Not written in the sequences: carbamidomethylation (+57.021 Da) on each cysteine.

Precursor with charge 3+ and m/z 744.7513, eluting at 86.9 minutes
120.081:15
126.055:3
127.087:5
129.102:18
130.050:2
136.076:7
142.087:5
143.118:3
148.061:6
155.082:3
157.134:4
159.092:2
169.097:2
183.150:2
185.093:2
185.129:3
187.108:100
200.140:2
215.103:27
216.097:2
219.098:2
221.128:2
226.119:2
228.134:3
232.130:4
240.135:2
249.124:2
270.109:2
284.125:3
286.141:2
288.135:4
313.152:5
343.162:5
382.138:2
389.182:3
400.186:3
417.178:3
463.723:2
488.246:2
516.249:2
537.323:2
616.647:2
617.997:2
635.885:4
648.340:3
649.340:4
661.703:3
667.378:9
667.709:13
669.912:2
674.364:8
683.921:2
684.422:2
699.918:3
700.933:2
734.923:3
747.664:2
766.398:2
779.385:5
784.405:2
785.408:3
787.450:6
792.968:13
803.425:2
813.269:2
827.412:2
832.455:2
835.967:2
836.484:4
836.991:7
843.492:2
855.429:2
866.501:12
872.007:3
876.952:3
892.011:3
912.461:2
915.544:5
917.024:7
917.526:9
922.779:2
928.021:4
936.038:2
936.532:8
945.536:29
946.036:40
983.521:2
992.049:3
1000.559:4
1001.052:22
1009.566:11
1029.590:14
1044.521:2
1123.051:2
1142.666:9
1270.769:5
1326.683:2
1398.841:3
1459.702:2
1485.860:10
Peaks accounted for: 148.06 -> y1; 219.10 -> y2; 674.36 -> y5; 787.45 -> y6; 915.54 -> y7; 1029.59 -> y8; 1142.67 -> y9; 1270.77 -> y10; 635.89 -> y10^2; 699.92 -> y11^2; 1485.86 -> y12; 792.97 -> y13^2; 866.50 -> y14^2; 917.02 -> y15^2; 945.54 -> y16^2; 1009.57 -> y17^2; 215.10 -> b2; 343.16 -> b3; 400.19 -> b4; 130.05 -> y1-H2O; 734.92 -> y12-NH3^2; 936.53 -> y16-H2O^2; 1000.56 -> y17-H2O^2; 1001.05 -> y17-NH3^2; 187.11 -> a2; 157.13 -> int(IA-CO); 185.13 -> int(IA); 200.14 -> int(VQ-CO); 216.10 -> int(SQ); 221.13 -> int(TF-CO); 228.13 -> int(VQ); 249.12 -> int(TF); 120.08 -> immonium F; 159.09 -> immonium W; 917.53 -> y15^2 iso1; 946.04 -> y16^2 iso1
Peptide candidates:
1) DVQGTFVSQKINKIRWIAE (high)
PTMs: none | Chemical formula: C101H162N28O29 | Matched intensity: 66% | Backbone bonds with an ion: 15 of 18 | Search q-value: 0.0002 | Precursor neutral mass: 2231.232 Da | Stretches of unproven order: D1-V2, R15-I17

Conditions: The sample is from Trichoplusia ni. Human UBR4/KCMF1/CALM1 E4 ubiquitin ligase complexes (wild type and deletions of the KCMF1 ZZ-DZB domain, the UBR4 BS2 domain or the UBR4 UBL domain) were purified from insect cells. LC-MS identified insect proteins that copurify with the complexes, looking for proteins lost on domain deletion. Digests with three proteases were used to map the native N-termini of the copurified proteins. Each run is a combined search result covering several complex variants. Experimental condition: strain: High Five cells; material: purified recombinant human UBR4/KCMF1/CALM1 complex with copurified insect proteins; extract: HisTrap affinity and size-exclusion purification. Peptides were produced with Asp-N as the protease. Instrument used: Orbitrap Exploris 480. Fragmentation used: HCD.